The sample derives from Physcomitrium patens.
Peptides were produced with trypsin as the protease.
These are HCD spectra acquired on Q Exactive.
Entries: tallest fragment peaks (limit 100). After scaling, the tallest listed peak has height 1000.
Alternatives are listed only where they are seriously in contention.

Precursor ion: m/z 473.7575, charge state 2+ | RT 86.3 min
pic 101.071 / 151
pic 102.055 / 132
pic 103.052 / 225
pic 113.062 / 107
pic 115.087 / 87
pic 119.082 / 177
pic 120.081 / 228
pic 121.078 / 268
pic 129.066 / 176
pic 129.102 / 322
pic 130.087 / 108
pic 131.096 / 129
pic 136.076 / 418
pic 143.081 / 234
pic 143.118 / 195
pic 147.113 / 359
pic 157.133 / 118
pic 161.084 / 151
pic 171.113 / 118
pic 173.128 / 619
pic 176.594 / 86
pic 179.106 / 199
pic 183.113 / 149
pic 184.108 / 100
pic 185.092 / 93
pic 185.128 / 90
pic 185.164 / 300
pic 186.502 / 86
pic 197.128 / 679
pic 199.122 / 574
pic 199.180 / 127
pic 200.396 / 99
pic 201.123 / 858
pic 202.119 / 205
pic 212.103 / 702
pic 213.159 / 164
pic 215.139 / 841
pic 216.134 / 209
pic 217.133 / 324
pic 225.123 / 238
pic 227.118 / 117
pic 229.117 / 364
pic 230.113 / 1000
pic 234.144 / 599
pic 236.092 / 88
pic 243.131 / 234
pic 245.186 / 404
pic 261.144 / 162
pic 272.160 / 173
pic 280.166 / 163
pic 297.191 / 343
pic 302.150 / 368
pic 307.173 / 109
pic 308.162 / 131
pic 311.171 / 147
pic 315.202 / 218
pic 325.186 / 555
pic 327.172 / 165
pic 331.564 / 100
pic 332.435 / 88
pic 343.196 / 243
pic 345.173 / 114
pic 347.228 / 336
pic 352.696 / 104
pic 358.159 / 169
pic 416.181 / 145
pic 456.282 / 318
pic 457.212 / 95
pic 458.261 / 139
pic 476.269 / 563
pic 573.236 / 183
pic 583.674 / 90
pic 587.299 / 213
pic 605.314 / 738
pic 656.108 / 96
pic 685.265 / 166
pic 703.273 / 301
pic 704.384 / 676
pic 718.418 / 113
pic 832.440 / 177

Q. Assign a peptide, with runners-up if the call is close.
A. ELVEELSK
Assignment confidence: confident

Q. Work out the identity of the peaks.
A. 147.113: y1, 234.144: y2, 347.228: y3, 476.269: y4, 605.314: y5, 704.384: y6, 352.696: y6^2, 243.131: b2, 129.102: y1-H2O, 130.087: y1-NH3, 216.134: y2-H2O, 458.261: y4-H2O, 587.299: y5-H2O, 225.123: b2-H2O, 102.055: a1, 215.139: a2, 358.159: VEE internal

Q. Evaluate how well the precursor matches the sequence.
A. Calc. m/z 473.7582, error -1.5 ppm.

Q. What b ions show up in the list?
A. b2.

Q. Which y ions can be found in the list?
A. y1, y2, y3, y4, y5 and y6.

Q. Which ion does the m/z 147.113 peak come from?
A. mz=147.113; ion=y1; description=the last residue (K), charge 1+